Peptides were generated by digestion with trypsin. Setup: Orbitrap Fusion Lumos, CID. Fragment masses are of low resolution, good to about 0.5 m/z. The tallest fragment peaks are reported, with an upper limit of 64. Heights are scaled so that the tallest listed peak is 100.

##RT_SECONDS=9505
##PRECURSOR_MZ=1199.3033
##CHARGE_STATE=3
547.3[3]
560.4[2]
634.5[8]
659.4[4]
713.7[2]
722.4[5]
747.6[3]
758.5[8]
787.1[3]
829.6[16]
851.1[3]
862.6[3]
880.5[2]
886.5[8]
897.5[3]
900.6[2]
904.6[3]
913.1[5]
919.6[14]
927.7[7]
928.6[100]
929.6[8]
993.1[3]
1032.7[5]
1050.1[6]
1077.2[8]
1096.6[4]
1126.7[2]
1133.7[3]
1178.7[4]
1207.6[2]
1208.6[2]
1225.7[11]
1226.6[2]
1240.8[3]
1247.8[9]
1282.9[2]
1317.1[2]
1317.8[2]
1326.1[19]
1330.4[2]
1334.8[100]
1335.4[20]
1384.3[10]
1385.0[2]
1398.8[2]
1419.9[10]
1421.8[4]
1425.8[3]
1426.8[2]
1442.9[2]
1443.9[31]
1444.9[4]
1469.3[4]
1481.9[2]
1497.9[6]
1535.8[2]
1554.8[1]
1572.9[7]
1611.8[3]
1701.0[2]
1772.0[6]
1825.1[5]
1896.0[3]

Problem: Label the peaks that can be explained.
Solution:
1334.8,y24^2+
928.6,b7
1443.9,y12
1326.1,y24-H2O^2+ or y24-NH3^2+
829.6,b6
919.6,y7
1384.3,y25^2+
1419.9,y26^2+
1247.8,y10
1077.2,b19^2+
758.5,b5
929.6,b7 M+1
634.5,y4
886.5,y15^2+
1572.9,y13
1497.9,b13
1772.0,y15
1050.1,y18^2+
1825.1,b16
913.1,b16^2+
722.4,y12^2+
1032.7,y8
1469.3,y27^2+
659.4,b4
1444.9,y12 M+1
1178.7,y21^2+
1240.8,b10
851.1,y14^2+
1133.7,y9
993.1,y17^2+
787.1,y13^2+
747.6,y5
1896.0,b17
547.3,y3
1611.8,b14
862.6,y6
1282.9,b23^2+
560.4,b3
1126.7,b9
1701.0,y14
1398.8,b12

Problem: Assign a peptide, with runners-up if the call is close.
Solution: (+229.16)-SNEVVAVPTNGTVNNVAQEPVNTLGDISGNK(+229.16) (confidence 0.99)